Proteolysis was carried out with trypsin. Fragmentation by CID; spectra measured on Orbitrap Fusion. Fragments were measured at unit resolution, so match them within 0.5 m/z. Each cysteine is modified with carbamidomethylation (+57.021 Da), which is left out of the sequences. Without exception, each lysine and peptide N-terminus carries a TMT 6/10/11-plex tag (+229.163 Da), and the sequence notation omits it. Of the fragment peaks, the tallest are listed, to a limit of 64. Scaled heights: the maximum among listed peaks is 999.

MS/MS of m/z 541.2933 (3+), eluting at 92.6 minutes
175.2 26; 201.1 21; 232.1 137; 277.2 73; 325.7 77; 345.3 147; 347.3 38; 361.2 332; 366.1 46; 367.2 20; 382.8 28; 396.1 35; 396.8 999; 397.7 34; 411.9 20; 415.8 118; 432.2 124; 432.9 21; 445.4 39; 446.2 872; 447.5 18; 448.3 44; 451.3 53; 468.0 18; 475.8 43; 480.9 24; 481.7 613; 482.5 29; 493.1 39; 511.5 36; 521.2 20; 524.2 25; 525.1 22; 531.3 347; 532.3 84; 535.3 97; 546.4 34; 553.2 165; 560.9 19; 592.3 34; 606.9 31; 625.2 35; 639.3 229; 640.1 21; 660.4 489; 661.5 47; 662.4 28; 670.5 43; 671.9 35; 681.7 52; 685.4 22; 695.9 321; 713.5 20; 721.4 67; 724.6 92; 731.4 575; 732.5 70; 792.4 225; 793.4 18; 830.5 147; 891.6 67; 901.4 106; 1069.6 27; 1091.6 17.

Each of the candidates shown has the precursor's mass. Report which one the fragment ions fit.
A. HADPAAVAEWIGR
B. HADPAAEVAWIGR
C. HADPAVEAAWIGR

Answer: A

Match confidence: 99%
Fragment ions:
175.2: y1
232.1: y2
345.3: y3
531.3: y4
660.4: y5
731.4: y6
366.1: y6^2+
830.5: y7
415.8: y7^2+
901.4: y8
451.3: y8^2+
1069.6: y10
553.2: b3
277.2: b3^2+
325.7: b4^2+
721.4: b5
361.2: b5^2+
792.4: b6
396.8: b6^2+
891.6: b7
446.2: b7^2+
481.7: b8^2+
1091.6: b9
546.4: b9^2+
639.3: b10^2+
695.9: b11^2+
724.6: b12^2+
532.3: y4 isotope
661.5: y5 isotope
732.5: y6 isotope
793.4: b6 isotope